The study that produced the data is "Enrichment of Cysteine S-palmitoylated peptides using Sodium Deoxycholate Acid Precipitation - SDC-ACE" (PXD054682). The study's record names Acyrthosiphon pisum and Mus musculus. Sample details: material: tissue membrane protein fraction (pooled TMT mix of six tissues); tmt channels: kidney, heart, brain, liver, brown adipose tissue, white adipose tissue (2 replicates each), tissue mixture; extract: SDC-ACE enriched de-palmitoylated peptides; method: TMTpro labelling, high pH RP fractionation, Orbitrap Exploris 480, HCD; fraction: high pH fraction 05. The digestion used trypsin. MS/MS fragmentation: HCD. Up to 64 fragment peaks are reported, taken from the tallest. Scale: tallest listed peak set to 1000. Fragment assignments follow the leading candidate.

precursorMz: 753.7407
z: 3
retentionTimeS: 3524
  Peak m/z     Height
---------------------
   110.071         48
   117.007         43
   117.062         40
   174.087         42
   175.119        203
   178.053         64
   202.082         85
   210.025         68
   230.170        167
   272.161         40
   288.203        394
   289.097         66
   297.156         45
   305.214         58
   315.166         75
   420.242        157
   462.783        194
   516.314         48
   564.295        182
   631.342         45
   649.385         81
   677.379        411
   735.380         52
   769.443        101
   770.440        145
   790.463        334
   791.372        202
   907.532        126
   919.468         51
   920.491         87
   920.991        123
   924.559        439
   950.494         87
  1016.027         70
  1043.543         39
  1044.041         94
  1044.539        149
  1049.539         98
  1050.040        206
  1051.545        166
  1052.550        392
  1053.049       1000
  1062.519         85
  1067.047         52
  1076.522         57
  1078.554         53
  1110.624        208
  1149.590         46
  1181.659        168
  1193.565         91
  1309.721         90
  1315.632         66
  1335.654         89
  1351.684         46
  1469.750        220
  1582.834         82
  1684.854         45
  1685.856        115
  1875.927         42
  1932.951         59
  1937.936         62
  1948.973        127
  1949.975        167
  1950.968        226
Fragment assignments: y1 (175.119), whole tag (305.214), b1 (420.242), y5^2 (462.783), b3 (564.295), a4 (649.385), b4 (677.379), y10^2 (735.380), b5 (790.463), y5-17 (907.532), y14^2 (920.491), y14^2 iso1 (920.991), y5 (924.559), b6 (950.494), b7 (1078.554), y7 (1110.624), b8 (1149.590), y8 (1181.659), y9 (1309.721), b10 (1335.654), y10 (1469.750), y11 (1582.834)
Matches:
1. (+304.21)-DGSLIC(+57.02)QAGEPGK(+304.21)YR	firm
Modified residues: a TMTpro tag on the N-terminus, carbamidomethylation on C6 and a TMTpro tag on K13 | Error: +1.2 ppm | Share of listed intensity explained: 40% | Cleavages seen: 9 of 14 | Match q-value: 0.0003 | From protein: Myomesin 2 (Myom2, Q14BI5) | Organism: Mus musculus | Stretches of unproven order: G2-S3, G9-E10, P11-Y14